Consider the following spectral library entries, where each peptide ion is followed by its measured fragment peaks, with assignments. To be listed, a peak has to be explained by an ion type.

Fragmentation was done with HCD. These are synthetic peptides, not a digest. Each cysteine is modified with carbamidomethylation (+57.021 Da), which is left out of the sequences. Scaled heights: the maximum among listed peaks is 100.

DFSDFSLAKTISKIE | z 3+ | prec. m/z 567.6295
- 120.081 [7] imm(F)
- 148.061 [2] y1
- 216.135 [3] internal-SK
- 235.108 [82] a2
- 245.093 [1] b2-H2O
- 261.145 [5] y2
- 263.103 [17] b2
- 332.125 [1] b3-H2O
- 350.135 [4] b3
- 389.239 [1] y3
- 437.166 [2] internal-SDFS
- 476.272 [4] y4
- 501.815 [1] y9^2+
- 529.288 [2] y14^3+
- 545.331 [7] y10^2+
- 561.627 [8] p-H2O^3+
- 589.356 [2] y5
- 618.864 [12] y11^2+
- 676.378 [16] y12^2+
- 690.404 [4] y6
- 710.889 [6] y13-H2O^2+
- 719.894 [100] y13^2+
- 818.501 [2] y7
- 889.536 [3] y8
Confidence: firm

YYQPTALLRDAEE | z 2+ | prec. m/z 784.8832
- 130.050 [2] y1-H2O
- 136.076 [15] imm(Y)
- 148.061 [4] y1
- 259.092 [6] y2-H2O
- 277.102 [2] y2
- 292.129 [10] internal-YQ
- 299.139 [47] a2
- 327.134 [30] b2
- 383.229 [1] internal-PTAL
- 427.198 [2] a3
- 437.182 [1] b3-H2O
- 455.193 [30] b3
- 548.788 [2] y10-H2O^2+
- 557.791 [13] y10^2+
- 612.815 [34] y11-H2O^2+
- 619.268 [8] y5
- 621.820 [6] y11^2+
- 711.358 [1] b12^2+
- 711.864 [2] b12^2+ M+1
- 724.332 [1] b6
- 732.353 [10] y6
- 775.884 [1] p-H2O^2+
- 776.375 [2] p-NH3^2+
- 837.419 [1] b7
- 845.437 [8] y7
- 916.475 [5] y8
- 1017.523 [5] y9
- 1096.567 [4] y10-H2O
- 1114.575 [100] y10
- 1225.610 [4] y11-NH3
- 1242.634 [7] y11
- 1292.666 [2] b11
Confidence: firm

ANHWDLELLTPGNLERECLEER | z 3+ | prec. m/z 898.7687
- 110.072 [7] imm(H)
- 175.119 [5] y1
- 304.162 [9] y2
- 305.136 [7] b3-H2O
- 306.119 [4] b3-NH3
- 323.146 [31] b3
- 492.198 [3] b4-NH3
- 509.226 [13] b4
- 624.253 [9] b5
- 737.336 [9] b6
- 742.840 [4] y12-NH3^2+
- 751.356 [25] y12^2+
- 801.877 [19] y13^2+
- 837.076 [84] y20^3+
- 858.422 [30] y14^2+
- 866.377 [9] b7
- 875.093 [9] y21^3+
- 892.765 [28] p-H2O^3+
- 893.095 [100] p-NH3^3+
- 914.963 [30] y15^2+
- 970.480 [4] y16-H2O^2+
- 1036.029 [37] y17^2+
- 1092.547 [6] b9
- 1093.541 [89] y18^2+
- 1186.580 [80] y19^2+
- 1193.594 [6] b10
- 1196.070 [5] b20^2+
- 1255.114 [4] y20^2+
Confidence: firm

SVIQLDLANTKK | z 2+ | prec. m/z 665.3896
- 129.102 [3] y1-H2O
- 130.086 [1] y1-NH3
- 147.113 [6] y1
- 159.113 [18] a2
- 187.108 [34] b2
- 214.155 [1] internal-IQ-CO
- 242.150 [24] internal-IQ
- 275.208 [3] y2
- 282.181 [1] b3-H2O
- 300.192 [18] b3
- 355.234 [2] internal-IQL
- 357.177 [2] internal-QLD
- 376.255 [4] y3
- 400.255 [1] a4
- 410.240 [3] b4-H2O
- 411.221 [1] b4-NH3
- 428.250 [16] b4
- 470.261 [4] internal-IQLD
- 490.299 [8] y4
- 506.793 [7] y9-H2O^2+
- 507.287 [11] y9-NH3^2+
- 513.340 [2] a5
- 515.798 [22] y9^2+
- 523.323 [3] b5-H2O
- 524.305 [2] b5-NH3
- 541.335 [7] b5
- 561.335 [11] y5
- 563.333 [2] y10-H2O^2+
- 563.829 [3] y10-NH3^2+
- 572.340 [100] y10^2+
- 621.874 [4] y11^2+
- 656.380 [9] p-H2O^2+
- 656.882 [15] p-NH3^2+
- 674.419 [19] y6
- 769.446 [2] b7
- 771.438 [1] y7-H2O
- 772.422 [1] y7-NH3
- 789.447 [33] y7
- 822.474 [1] b8-H2O
- 840.483 [2] b8
- 884.514 [1] y8-H2O
- 902.531 [36] y8
- 1012.581 [2] y9-H2O
- 1013.564 [6] y9-NH3
- 1030.589 [28] y9
- 1055.571 [1] b10
- 1143.673 [12] y10
Confidence: firm